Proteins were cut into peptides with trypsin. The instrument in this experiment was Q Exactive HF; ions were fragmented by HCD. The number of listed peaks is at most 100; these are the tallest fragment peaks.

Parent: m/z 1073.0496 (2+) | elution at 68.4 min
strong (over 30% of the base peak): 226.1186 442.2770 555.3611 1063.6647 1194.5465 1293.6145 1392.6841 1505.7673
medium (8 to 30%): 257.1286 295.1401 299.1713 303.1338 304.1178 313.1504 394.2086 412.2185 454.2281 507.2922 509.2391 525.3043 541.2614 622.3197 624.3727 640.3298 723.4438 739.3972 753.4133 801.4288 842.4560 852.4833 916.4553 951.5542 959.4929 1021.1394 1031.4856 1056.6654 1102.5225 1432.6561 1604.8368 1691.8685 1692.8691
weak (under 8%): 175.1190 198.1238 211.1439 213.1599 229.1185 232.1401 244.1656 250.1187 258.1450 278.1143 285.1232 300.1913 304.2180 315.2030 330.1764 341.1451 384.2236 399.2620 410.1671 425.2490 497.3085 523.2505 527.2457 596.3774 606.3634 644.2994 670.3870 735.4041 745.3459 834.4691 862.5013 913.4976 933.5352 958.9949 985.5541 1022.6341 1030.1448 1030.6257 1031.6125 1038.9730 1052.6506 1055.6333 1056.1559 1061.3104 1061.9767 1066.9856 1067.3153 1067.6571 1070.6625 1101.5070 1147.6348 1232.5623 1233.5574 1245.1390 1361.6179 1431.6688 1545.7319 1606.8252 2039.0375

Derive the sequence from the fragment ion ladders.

The precursor, m/z 1073.0496 with charge state 2+, has neutral mass 2144.085 Da.

y ladder as read from the C-terminus, with water plus a proton (19.018) as the base:
y1 175.1190: +156.1012 = R
y2 232.1401: +57.0211 = G
y4 442.2770: +210.1369 = maybe L/I + P; order not shown
y5 555.3611: +113.0841 = L/I
y6 670.3870: +115.0259 = D
y7 801.4288: +131.0418 = M
y8 916.4553: +115.0265 = D
y9 1031.4856: +115.0303 = D
y10 1194.5465: +163.0609 = Y
y11 1293.6145: +99.0680 = V
y12 1392.6841: +99.0696 = V
y13 1505.7673: +113.0832 = L/I
y14 1604.8368: +99.0695 = V
y15 1691.8685: +87.0317 = S
Gap from the last y ion to MH+: 453.22 = an unread stretch

We read the b series from the N-terminus, starting from a proton (1.007):
b2 229.1185: +228.1112 = maybe D + L/I, or E + V, or M + P; order not shown
b4 454.2281: +225.1096 = maybe P + Q; order not shown
b5 541.2614: +87.0333 = S
b6 640.3298: +99.0684 = V
b7 753.4133: +113.0835 = L/I
b8 852.4833: +99.0700 = V
b9 951.5542: +99.0709 = V

Result: [gap 228.1112][gap 225.1096]SVLVVYDDMDL[gap 210.1369]GR, incomplete where a mass is shown. L = Leu or Ile.

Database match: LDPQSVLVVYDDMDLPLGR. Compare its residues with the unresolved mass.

- LD: calculated 228.111, observed 228.1112
- PQ: calculated 225.111, observed 225.1096
- PL: calculated 210.137, observed 210.1369
Peptide mass: 2144.082 Da (calculated).

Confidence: near certain
Peak labels:
175.1190 y1
232.1401 y2
442.2770 y4
555.3611 y5
670.3870 y6
801.4288 y7
916.4553 y8
1031.4856 y9
1194.5465 y10
1293.6145 y11
1392.6841 y12
1505.7673 y13
1604.8368 y14
1691.8685 y15
958.9949 y17^2
229.1185 b2
454.2281 b4
541.2614 b5
640.3298 b6
753.4133 b7
852.4833 b8
951.5542 b9
425.2490 y4-NH3
523.2505 b5-H2O
622.3197 b6-H2O
735.4041 b7-H2O
834.4691 b8-H2O
933.5352 b9-H2O
198.1238 PQ-CO internal
211.1439 LP internal
213.1599 VL internal
226.1186 PQ internal
295.1401 PQS-H2O internal
300.1913 SVL internal
313.1504 PQS internal
341.1451 DPQ internal
399.2620 SVLV internal
412.2185 PQSV internal
525.3043 PQSVL internal
624.3727 PQSVLV internal
959.4929 y17^2 isotope
1692.8691 y15 isotope